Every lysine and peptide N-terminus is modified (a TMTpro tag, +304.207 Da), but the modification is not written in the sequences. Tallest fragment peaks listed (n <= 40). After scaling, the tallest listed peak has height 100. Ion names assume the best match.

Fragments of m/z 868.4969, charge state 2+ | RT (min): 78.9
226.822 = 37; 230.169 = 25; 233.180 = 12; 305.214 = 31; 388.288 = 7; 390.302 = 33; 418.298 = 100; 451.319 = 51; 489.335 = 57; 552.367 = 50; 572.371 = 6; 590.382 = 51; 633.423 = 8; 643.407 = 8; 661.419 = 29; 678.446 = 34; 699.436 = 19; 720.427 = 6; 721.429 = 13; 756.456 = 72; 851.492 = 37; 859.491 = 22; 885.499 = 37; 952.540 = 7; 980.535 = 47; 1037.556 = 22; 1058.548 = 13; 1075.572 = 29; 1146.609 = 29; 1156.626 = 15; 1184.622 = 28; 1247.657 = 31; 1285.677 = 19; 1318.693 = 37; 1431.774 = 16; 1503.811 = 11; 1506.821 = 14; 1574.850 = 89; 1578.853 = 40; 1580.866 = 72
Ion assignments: 305.214: tag ion; 390.302: a1; 418.298: b1; 451.319: y1; 489.335: b2; 552.367: y2; 572.371: b3-H2O; 590.382: b3; 633.423: a4; 643.407: b4-H2O; 661.419: b4; 699.436: y3; 756.456: y4; 851.492: b5; 859.491: p-H2O(2+); 885.499: y5; 952.540: a6; 980.535: b6; 1037.556: b7; 1058.548: y6-NH3; 1075.572: y6; 1146.609: y7; 1156.626: a8; 1184.622: b8; 1247.657: y8; 1285.677: b9; 1318.693: y9
What it could be: {"LATAW(+3.99)EGFTK": 0.90}
Elemental formula: C68[13C]14H128N14[15N]4O22; Monoisotopic mass: 1734.9802 Da; Error: -0.5 ppm; Backbone bonds with an ion: 9 of 9; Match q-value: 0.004; Measured neutral mass: 1734.979 Da; Stretches of unproven order: none

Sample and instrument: The peptides result from digestion with trypsin. Acquisition was done on Orbitrap Fusion Lumos.